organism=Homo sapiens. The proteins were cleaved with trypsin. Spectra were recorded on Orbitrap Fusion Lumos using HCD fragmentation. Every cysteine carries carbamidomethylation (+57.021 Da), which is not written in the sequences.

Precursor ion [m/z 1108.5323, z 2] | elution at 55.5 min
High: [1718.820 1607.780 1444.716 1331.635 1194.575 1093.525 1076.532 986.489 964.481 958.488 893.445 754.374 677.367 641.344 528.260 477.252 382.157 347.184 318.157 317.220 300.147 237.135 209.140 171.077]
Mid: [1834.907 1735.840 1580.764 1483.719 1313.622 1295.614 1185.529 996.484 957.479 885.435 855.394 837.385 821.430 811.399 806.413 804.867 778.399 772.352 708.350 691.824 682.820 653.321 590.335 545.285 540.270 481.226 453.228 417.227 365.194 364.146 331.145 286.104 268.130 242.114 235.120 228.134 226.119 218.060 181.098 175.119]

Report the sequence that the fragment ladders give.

The precursor, m/z 1108.5323 with charge state 2+, has neutral mass 2215.050 Da.

y ions read from the C-terminal end; the starting point is water plus a proton (19.018):
y? 317.220: +298.202 = a gap, not read here
y? 477.252: +160.032 = C(+57.02)
y? 590.335: +113.083 = L/I
y? 677.367: +87.032 = S
y? 806.413: +129.046 = E
y? 893.445: +87.032 = S
y? 964.481: +71.036 = A
y? 1093.525: +129.044 = E
y? 1194.575: +101.050 = T
y? 1331.635: +137.060 = H
y? 1444.716: +113.081 = L/I
y? 1607.780: +163.064 = Y
y? 1735.840: +128.060 = Q
y? 1834.907: +99.067 = V
Delta mass, final y ion to intact peptide (MH+): 381.15 = a gap, not read here

For the b series, read from the N-terminus and start from a proton (1.007):
b? 382.157: +381.150 = a gap, not read here
b? 481.226: +99.069 = V
b? 772.352: +291.126 = perhaps Q + Y (order unknown)
b? 885.435: +113.083 = L/I

Putting the steps together: [381.150]VQYLHTEASESLC[298.202]. This is not a full sequence. Each L may be isoleucine.

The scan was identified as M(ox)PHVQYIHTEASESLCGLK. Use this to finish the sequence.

M(ox)PH accounts for the 381.150 gap (calc. 381.147).
GLK accounts for the 298.202 gap (calc. 298.200).
The whole peptide comes to 2215.040 Da, against 2215.050 measured.

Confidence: secure
Annotated peaks: {"b2-CH4SO": 181.098, "int HV-CO": 209.140, "int CG": 218.060, "int VQ": 228.134, "int PH": 235.120, "int HV": 237.135, "y3": 317.220, "b3-CH4SO": 318.157, "int LCG": 331.145, "b3-H2O": 364.146, "int HVQ": 365.194, "b3": 382.157, "b4-CH4SO": 417.227, "a4": 453.228, "y4": 477.252, "b4": 481.226, "int HVQY": 528.260, "b5-CH4SO": 545.285, "y5": 590.335, "y6": 677.367, "b6-CH4SO": 708.350, "b6": 772.352, "b14-H2O 2+": 804.867, "y7": 806.413, "b7-CH4SO": 821.430, "b7": 885.435, "y8": 893.445, "y9": 964.481, "y17 2+": 986.489, "precursor-CH4SO 2+": 1076.532, "y10": 1093.525, "y11": 1194.575, "y12-H2O": 1313.622, "y12": 1331.635, "y13": 1444.716, "y14": 1607.780, "y15-NH3": 1718.820, "y15": 1735.840, "y16": 1834.907}